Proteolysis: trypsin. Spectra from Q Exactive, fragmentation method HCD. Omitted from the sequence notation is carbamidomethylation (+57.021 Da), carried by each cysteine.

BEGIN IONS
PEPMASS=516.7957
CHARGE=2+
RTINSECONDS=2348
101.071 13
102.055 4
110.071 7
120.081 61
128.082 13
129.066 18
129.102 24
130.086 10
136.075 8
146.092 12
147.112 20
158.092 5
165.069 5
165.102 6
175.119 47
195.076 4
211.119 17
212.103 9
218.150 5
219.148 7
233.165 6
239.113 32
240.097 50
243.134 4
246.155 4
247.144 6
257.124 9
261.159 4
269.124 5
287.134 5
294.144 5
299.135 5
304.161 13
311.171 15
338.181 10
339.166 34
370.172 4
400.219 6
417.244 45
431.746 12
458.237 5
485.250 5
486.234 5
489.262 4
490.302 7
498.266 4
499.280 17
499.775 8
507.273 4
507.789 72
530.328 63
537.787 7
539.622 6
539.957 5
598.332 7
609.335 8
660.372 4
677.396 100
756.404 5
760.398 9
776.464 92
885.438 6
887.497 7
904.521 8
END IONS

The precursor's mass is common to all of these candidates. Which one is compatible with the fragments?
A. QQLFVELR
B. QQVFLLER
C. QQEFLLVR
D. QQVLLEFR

Selected: B, QQVFLLER.

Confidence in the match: 0.99
Fragment annotation: 677.396 (y5); 776.464 (y6); 507.789 (precursor-H2O 2+); 530.328 (y4); 120.081 (immonium F); 240.097 (b2-NH3); 175.119 (y1); 417.244 (y3); 339.166 (b3-NH3); 239.113 (b2-H2O); 304.161 (y2); 101.071 (a1); 338.181 (b3-H2O); 257.124 (b2); 904.521 (y7); 887.497 (y7-NH3); 598.332 (b5-H2O); 219.148 (VF-CO internal); 233.165 (FL-CO internal); 400.219 (y3-NH3); 247.144 (VF internal); 486.234 (b4-NH3); 485.250 (b4-H2O); 158.092 (y1-NH3); 287.134 (y2-NH3); 102.055 (immonium E); 243.134 (LE internal); 261.159 (FL internal); 660.372 (y5-NH3)